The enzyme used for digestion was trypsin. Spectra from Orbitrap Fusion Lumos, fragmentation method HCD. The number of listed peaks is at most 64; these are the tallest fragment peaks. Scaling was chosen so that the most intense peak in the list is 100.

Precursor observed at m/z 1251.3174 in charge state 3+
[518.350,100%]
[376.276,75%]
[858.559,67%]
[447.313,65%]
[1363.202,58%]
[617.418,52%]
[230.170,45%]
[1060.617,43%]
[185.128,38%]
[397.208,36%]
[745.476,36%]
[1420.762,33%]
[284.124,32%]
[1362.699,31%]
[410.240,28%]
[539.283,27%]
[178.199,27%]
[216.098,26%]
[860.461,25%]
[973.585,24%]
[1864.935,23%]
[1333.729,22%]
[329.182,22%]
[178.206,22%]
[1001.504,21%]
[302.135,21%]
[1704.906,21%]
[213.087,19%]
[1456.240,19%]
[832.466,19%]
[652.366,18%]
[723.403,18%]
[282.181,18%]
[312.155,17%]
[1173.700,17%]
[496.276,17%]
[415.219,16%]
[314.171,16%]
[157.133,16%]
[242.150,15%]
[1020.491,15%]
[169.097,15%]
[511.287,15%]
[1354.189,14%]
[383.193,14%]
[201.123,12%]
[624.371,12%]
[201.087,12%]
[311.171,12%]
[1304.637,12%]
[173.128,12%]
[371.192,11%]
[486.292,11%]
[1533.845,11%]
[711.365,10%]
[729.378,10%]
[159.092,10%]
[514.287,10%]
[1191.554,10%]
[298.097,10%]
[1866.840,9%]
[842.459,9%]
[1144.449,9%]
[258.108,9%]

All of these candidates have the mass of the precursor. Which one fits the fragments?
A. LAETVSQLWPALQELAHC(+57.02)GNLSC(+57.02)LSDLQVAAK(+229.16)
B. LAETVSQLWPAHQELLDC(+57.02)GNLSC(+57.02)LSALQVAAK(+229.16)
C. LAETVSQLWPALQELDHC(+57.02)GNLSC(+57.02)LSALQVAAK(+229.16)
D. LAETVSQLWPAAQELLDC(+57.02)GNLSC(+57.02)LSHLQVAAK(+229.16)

Answer: A, LAETVSQLWPALQELAHC(+57.02)GNLSC(+57.02)LSDLQVAAK(+229.16). Series b and y, matched ions: 22 for A, 13 for B, 13 for C and 14 for D.

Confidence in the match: high
Peaks accounted for:
376.276 y1
447.313 y2
518.350 y3
617.418 y4
745.476 y5
858.559 y6
973.585 y7
1060.617 y8
1173.700 y9
1333.729 y10
1420.762 y11
1533.845 y12
1704.906 y14
1864.935 y15
1001.504 y16 2+
1362.699 y23 2+
185.128 b2
314.171 b3
415.219 b4
514.287 b5
729.378 b7
842.459 b8
1354.189 y23-NH3 2+
397.208 b4-H2O
496.276 b5-H2O
711.365 b7-H2O
157.133 a2
486.292 a5
169.097 internal PA
173.128 internal TV-CO
201.087 internal AE
201.123 internal TV
216.098 internal SQ
242.150 internal QL
258.108 internal QE
282.181 internal PAL
284.124 internal AET-H2O
298.097 internal HC(+57.02)
302.135 internal AET
311.171 internal SQL-H2O
329.182 internal SQL
371.192 internal LQE
410.240 internal PALQ
539.283 internal PALQE
652.366 internal PALQEL
159.092 Imm-W
230.170 tag ion
1363.202 y23 2+ iso1